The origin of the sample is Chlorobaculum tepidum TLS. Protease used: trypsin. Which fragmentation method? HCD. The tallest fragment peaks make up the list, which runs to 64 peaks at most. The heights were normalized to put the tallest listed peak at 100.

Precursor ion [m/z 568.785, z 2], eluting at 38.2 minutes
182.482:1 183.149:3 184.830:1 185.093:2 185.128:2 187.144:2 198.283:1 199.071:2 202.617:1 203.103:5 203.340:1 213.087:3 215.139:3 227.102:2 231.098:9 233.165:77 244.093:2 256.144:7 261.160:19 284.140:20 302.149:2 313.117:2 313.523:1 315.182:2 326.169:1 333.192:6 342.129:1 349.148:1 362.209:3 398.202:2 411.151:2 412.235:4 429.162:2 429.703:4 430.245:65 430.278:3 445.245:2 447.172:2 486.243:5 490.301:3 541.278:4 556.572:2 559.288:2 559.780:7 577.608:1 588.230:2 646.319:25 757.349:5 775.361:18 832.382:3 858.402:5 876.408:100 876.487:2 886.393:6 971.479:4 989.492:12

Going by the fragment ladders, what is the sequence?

Charge 2+ and m/z 568.785 put the neutral mass of the precursor at 1135.555 Da.

y series, read from the C-terminus, beginning at water plus a proton (19.018):
y2 333.192: +314.174 = a gap consistent with K + W
y3 430.245: +97.053 = P
y4 559.288: +129.043 = E
y5 646.319: +87.031 = S
y6 775.361: +129.042 = E
y7 876.408: +101.047 = T
y8 989.492: +113.084 = L/I
Intact peptide (MH+) less the final y ion: 147.07 = F

b fragments, read from the N-terminus, starting with one proton (1.007):
b2 261.160: +260.153 = a gap consistent with F + L/I
b3 362.209: +101.049 = T

What the steps support is FLTESEP[314.174]; they leave the rest open. Mass does not tell L from I, so L stands for either.

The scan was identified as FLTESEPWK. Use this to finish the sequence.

314.174 Da is WK, whose residues add up to 314.174.
Its calculated mass is 1135.555 Da, and the precursor gives 1135.555.

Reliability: 99%
Ion assignments: y2 (333.192); y3 (430.245); y4 (559.288); y5 (646.319); y6 (775.361); y7 (876.408); y8 (989.492); b2 (261.160); b3 (362.209); y2-H2O (315.182); y3-H2O (412.235); y4-H2O (541.278); y6-H2O (757.349); y7-H2O (858.402); y7-H2O 2+ (429.703); y8-H2O (971.479); y8-H2O 2+ (486.243); a2 (233.165); prec-H2O 2+ (559.780); int. LT-CO (187.144); int. TE-CO (203.103); int. TE-H2O (213.087); int. LT (215.139); int. EP (227.102); int. TE (231.098); int. PW-CO (256.144); int. PW (284.140); int. TESE (447.172)